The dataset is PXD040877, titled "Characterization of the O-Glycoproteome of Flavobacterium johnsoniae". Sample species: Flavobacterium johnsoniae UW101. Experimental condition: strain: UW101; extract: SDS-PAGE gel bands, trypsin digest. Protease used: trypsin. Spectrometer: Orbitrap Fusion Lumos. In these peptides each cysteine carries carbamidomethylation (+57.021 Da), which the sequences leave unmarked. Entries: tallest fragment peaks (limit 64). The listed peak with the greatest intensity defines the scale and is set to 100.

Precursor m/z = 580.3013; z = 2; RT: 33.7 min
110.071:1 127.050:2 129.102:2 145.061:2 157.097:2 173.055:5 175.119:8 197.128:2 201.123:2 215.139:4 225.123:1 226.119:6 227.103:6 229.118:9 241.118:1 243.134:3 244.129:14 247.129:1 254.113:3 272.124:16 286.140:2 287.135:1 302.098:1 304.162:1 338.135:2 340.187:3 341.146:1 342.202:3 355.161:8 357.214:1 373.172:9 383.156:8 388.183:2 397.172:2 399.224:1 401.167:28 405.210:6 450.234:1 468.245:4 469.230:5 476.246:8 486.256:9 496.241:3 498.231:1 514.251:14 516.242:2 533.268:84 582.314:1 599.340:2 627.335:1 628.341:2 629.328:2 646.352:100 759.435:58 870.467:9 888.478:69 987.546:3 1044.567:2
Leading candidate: N(+0.98)GVEIIGATER (near certain)
Molecular formula: C48H82N14O19
Error: -0.0 ppm
Matched intensity: 91%
Residues the ladder does not order: none
Annotation: int. GV-28 = 129.102; a2 = 145.061; int. GV = 157.097; b2 = 173.055; y1 = 175.119; int. VE-28 = 201.123; int. EI-28 = 215.139; int. EI-18 = 225.123; int. VE = 229.118; int. EI = 243.134; a3 = 244.129; b3-18 = 254.113; b3 = 272.124; int. GVE = 286.140; y2-17 = 287.135; y2 = 304.162; int. VEI = 342.202; a4 = 373.172; b4-18 = 383.156; y3-17 = 388.183; int. GVEI = 399.224; b4 = 401.167; y3 = 405.210; y4 = 476.246; a5 = 486.256; b5-18 = 496.241; b5 = 514.251; y5-17 = 516.242; y5 = 533.268; a6 = 599.340; b6 = 627.335; y6-18 = 628.341; y6-17 = 629.328; y6 = 646.352; y7 = 759.435; y8-18 = 870.467; y8 = 888.478; y9 = 987.546; y10 = 1044.567